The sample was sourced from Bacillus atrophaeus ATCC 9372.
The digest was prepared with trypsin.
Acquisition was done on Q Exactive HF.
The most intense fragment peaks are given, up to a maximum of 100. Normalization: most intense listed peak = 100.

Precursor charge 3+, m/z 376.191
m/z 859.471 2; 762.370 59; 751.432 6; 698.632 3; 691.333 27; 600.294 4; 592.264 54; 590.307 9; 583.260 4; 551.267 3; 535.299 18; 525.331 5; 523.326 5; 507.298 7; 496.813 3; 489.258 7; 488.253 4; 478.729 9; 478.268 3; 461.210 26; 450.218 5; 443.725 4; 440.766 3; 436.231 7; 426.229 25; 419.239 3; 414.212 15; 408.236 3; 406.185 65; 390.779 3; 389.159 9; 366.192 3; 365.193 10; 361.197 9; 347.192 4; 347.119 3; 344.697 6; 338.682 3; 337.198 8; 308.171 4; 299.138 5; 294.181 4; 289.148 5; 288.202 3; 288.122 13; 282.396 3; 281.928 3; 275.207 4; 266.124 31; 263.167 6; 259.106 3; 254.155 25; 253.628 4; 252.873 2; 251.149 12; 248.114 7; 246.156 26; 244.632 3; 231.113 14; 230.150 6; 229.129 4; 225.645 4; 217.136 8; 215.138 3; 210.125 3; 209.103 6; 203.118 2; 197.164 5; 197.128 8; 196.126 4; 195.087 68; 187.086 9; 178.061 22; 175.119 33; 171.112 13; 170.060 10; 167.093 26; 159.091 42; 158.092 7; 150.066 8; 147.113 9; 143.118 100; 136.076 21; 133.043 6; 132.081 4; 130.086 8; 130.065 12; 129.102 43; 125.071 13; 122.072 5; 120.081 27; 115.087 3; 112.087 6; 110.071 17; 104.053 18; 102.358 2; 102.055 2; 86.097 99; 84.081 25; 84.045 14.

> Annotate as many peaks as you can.
y1: 175.119
y2: 246.156
y3: 406.185
y4: 592.264
y5: 691.333
y6: 762.370
y7++: 450.218
y8++: 478.729
b2: 171.112
b4: 365.193
b5: 436.231
b6: 535.299
y1-NH3: 158.092
y2-NH3: 229.129
y3-NH3: 389.159
y4-NH3++: 288.122
b3-H2O: 210.125
a2: 143.118
a4: 337.198
a5: 408.236
int GH-CO: 167.093
int GH: 195.087
int HA: 209.103
int GHA: 266.124
int LGH: 308.171
int WC[Carbamidomethyl]: 347.119
immonium L/I: 86.097
immonium H: 110.071
immonium R-NH3: 112.087
immonium C(cam): 133.043
immonium W: 159.091

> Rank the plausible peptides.
- GLGHAVWC[Carbamidomethyl]AR - high

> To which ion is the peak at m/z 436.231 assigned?
That peak, m/z 436.231, is b5: the first 5 residues (GLGHA), charge 1+.

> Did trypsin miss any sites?
No.